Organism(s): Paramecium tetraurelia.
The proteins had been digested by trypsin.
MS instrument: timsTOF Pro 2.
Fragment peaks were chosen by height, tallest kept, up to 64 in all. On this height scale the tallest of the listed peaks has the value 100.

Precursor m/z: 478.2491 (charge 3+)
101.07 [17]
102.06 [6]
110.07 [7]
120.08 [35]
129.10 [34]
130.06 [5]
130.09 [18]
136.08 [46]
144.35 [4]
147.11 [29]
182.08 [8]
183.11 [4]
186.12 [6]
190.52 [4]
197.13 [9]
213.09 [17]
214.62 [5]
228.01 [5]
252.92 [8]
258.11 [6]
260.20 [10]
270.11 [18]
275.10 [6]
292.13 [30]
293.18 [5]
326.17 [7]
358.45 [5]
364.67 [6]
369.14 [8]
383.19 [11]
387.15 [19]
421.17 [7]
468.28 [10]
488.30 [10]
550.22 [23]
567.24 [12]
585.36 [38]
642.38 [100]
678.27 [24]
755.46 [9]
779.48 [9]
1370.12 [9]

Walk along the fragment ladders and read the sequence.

Precursor at m/z 478.2491 and 3+, hence neutral mass 1431.725 Da.

y-ion ladder, read starting at the C-terminus, from H2O plus a proton (19.018):
y1 147.11: +128.09 = K
y2 260.20: +113.09 = L/I
y4 488.30: +228.10 = tentatively D + L/I, or E + V, or M + P, or N + N, order unknown
y5 585.36: +97.06 = P
y6 642.38: +57.02 = G
y7 755.46: +113.08 = L/I
Final y -> MH+: 677.27 = a gap of unknown composition

The b-ion series, read from the N-terminus, with a start of 1.007 (one proton):
b2 292.13: +291.12 = tentatively Q + Y, order unknown
b3 421.17: +129.04 = E
b4 550.22: +129.05 = E
b5 678.27: +128.05 = Q

Combined: {291.12}EEQLGP{228.10}LK. These steps give only the mass of each gap. Any L could be I.

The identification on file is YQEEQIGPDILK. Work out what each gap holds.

Gap 291.12 -> YQ (291.122)
Gap 228.10 -> DI (228.111)
Its calculated mass is 1431.725 Da, and the precursor gives 1431.725.

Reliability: confident
Fragment assignments:
immonium Q	101.07
immonium E	102.06
y1-H2O	129.10
y1-NH3	130.09
immonium Y	136.08
y1	147.11
int. PD	213.09
int. QE	258.11
y2	260.20
int. GPD	270.11
b2-NH3	275.10
b2	292.13
y5++	293.18
int. PDI	326.17
int. QEE-H2O	369.14
int. IGPD	383.19
int. QEE	387.15
b3	421.17
y4	488.30
b4	550.22
y5	585.36
y6	642.38
b5	678.27
y7	755.46